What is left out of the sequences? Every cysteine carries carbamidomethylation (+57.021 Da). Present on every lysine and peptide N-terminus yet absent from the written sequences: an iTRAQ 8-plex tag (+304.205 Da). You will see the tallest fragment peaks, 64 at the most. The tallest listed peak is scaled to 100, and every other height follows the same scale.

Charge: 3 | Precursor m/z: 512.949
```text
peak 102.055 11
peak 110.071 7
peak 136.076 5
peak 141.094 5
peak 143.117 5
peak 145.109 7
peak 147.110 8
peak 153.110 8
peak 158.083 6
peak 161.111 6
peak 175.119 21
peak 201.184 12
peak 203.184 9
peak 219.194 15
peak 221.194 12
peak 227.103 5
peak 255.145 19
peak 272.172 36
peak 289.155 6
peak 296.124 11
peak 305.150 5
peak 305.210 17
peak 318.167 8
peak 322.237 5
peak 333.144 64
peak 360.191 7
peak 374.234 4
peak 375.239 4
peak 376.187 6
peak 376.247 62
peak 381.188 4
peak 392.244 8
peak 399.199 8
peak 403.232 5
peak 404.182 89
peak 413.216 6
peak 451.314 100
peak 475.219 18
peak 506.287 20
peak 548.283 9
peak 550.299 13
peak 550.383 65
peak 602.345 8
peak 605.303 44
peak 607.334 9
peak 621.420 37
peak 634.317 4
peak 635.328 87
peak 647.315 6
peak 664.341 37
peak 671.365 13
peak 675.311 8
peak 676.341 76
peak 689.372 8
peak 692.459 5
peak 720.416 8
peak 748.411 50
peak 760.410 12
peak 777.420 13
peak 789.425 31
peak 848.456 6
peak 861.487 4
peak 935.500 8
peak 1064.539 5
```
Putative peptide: APESAINFLDR
Assignment confidence: very strong, 99%
Chemical formula: C61[13C]7H109N18[15N]O21; Calculated mass: 1535.8251 Da; Share of listed intensity explained: 20%; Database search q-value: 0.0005; From protein: Mannosyltransferase (PTTT1_LOCUS51602, A0A8J9TEJ9); Location: 61-71; Organism: Phaeodactylum tricornutum; Measured neutral mass: 1535.825 Da
What each peak is:
102.055	Imm-E
175.119	y(1)
305.210	intact tag
376.247	b(1)
403.232	y(3)
550.299	y(4)
602.345	b(3)
647.315	y(5)-NH3
664.341	y(5)
671.365	b(4)-H2O
689.372	b(4)
760.410	b(5)
777.420	y(6)
848.456	y(7)
935.500	y(8)
1064.539	y(9)

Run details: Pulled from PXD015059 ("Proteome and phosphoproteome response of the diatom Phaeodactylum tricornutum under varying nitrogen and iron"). Sample source (organism): Phaeodactylum tricornutum. Sample details: material: cells. Proteins were cut into peptides with trypsin. The mass spectrometer used for acquisition was LTQ Orbitrap Velos.